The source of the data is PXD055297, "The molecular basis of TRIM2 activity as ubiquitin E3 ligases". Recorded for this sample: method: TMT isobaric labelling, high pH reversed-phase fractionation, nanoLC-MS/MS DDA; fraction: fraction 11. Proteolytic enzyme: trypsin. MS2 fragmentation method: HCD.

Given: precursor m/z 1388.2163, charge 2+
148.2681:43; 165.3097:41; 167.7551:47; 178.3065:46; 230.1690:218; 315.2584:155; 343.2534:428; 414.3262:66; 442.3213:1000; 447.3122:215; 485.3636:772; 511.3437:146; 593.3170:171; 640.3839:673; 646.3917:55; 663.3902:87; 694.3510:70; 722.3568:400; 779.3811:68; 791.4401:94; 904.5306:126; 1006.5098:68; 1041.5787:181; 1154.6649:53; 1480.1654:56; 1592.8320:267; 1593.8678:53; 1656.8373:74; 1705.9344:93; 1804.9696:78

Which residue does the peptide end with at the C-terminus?
Lysine, symbol K.

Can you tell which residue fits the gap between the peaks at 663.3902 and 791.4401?
The gap comes to 128.0499. The residue that fits is glutamine (Q), residue mass 128.0586.

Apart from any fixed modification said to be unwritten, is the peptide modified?
Yes. Modification list: a TMT 6/10/11-plex tag on the N-terminus, trioxidation on C3, oxidation on M11 and a TMT 6/10/11-plex tag on K20.

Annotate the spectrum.
whole tag: 230.1690
a1: 315.2584
b1: 343.2534
a2: 414.3262
b2: 442.3213
y2: 447.3122
b3: 593.3170
y4: 663.3902
b4: 722.3568
b5: 779.3811
y5: 791.4401
y6: 904.5306
b7: 1006.5098
y7: 1041.5787
y8: 1154.6649
y12: 1656.8373
y13-CH4SO: 1705.9344

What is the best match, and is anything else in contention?
(tmt)-LVC(triox)EGQVLPEM(ox)EIHLQTDAK(tmt) [probable, 85%]; (tmt)-LVC(triox)EGQVLP(ox)EMEIHLQTDAK(tmt) [outside chance, 5%]
The site of the modification is ambiguous.

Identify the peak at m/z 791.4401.
Peak m/z 791.4401 -> y5: the last 5 residues (QTDAK), charge 1+.

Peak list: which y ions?
y2, y4, y5, y6, y7, y8 and y12.